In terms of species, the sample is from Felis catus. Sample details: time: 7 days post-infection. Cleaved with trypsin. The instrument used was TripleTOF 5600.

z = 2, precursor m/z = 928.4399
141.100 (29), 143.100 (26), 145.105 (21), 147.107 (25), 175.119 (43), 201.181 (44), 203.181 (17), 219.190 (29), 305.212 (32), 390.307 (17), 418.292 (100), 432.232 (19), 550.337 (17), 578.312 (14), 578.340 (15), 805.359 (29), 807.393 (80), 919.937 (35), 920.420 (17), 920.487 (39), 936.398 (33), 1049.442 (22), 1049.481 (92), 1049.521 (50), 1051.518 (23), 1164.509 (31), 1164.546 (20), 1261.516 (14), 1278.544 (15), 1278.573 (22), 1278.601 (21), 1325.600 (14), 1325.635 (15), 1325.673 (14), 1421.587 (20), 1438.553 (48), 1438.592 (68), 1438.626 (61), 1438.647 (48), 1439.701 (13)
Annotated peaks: {"y1": 175.119, "y6": 805.359, "y7": 936.398, "y8": 1049.481, "y9": 1164.509, "y10": 1278.544, "y11": 1438.592, "b1": 418.292, "b4": 807.393, "b5": 920.487, "b6": 1051.518, "b8": 1325.600, "y10-17": 1261.516, "a1": 390.307, "a2": 550.337, "p-17^2+": 919.937, "whole tag": 305.212}
Peptide: (+304.21)-LC(+57.02)NDLMNC(+57.02)VQER
How sure: 99%
Lower-ranked matches: none
Modified residues: an iTRAQ 8-plex tag on the N-terminus, carbamidomethylation on C2 and carbamidomethylation on C8
Chemical formula: C67[13C]7H126N23[15N]O25S3
Mass error: -2.2 ppm
Explained intensity: 53%
Cleavages seen: 8 of 11
Protein match: F-BAR domain-containing protein (PACSIN1, A0ABI8A0G8)
Location: 38-49
Order not fixed by the main ion series: N7-C8, V9-E11